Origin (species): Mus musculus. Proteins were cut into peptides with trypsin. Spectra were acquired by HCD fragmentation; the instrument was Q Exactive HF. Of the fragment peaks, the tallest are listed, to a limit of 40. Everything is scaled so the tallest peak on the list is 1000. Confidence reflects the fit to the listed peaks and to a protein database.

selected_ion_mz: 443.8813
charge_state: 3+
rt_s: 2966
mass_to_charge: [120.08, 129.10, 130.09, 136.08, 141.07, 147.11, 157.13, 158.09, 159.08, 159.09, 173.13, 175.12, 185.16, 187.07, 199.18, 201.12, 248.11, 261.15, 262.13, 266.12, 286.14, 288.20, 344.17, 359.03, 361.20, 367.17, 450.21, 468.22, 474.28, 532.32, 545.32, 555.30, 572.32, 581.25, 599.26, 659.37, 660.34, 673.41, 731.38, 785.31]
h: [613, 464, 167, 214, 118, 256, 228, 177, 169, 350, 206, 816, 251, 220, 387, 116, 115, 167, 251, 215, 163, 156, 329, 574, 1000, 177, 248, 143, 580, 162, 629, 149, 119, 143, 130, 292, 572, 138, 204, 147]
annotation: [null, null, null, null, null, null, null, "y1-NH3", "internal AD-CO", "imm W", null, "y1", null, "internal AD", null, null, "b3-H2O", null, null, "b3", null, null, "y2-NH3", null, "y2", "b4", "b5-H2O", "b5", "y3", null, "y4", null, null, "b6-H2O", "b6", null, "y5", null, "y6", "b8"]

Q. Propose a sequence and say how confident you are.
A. GAHTTMADALWR
Match confidence: 99%
Other possibilities: none

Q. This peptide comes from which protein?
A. Protein polybromo-1 (Pbrm1, Q8BSQ9), residues 1602 to 1613.

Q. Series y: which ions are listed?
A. y1, y2, y3, y4, y5 and y6.

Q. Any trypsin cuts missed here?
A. Missed sites: 0.